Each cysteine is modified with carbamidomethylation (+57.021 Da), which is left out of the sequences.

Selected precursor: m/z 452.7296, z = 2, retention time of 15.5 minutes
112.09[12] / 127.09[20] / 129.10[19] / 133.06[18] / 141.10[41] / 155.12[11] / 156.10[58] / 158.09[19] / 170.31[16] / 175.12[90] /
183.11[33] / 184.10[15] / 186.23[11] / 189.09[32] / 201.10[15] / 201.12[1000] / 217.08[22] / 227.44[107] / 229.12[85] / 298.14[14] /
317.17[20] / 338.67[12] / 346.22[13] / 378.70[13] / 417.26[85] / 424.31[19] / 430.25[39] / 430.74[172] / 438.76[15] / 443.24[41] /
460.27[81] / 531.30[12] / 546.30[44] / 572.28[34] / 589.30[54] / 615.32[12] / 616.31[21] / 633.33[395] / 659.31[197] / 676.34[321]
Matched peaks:
175.12  y1
346.22  y2
460.27  y3
589.30  y4
676.34  y5
338.67  y5++
229.12  b2
158.09  y1-NH3
443.24  y3-NH3
572.28  y4-NH3
659.31  y5-NH3
298.14  b3-H2O
201.12  a2
189.09  internal-SE-CO
217.08  internal-SE
112.09  immonium R-NH3
Best hit: DISENK[+43.0058]R [90%]
PTMs: carbamylation on K6
Formula: C35H61N13O15
Precursor error: +4.0 ppm
Share of listed intensity explained: 63%
Cleavages seen: 5 of 6
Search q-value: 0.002
Residues whose order the peaks leave open: D1-I2

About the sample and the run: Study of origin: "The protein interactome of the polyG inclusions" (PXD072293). The sample was obtained from Homo sapiens. HEK293T nuclei treated with DNase/RNase, washed with 2 M NaCl and 4% sarcosyl, ultracentrifuged to an insoluble inclusion fraction; trypsin digestion; label-free LC-MS/MS. Recorded for this sample: strain: HEK293T; material: cells; genotype: nuclear polyG-EGFP overexpression; treatment: transfection with polyG-EGFP plasmid; time: 48 hours post transfection; extract: purified sarcosyl-insoluble inclusion fraction. The digestion used trypsin. Instrument and fragmentation method: timsTOF Pro, HCD.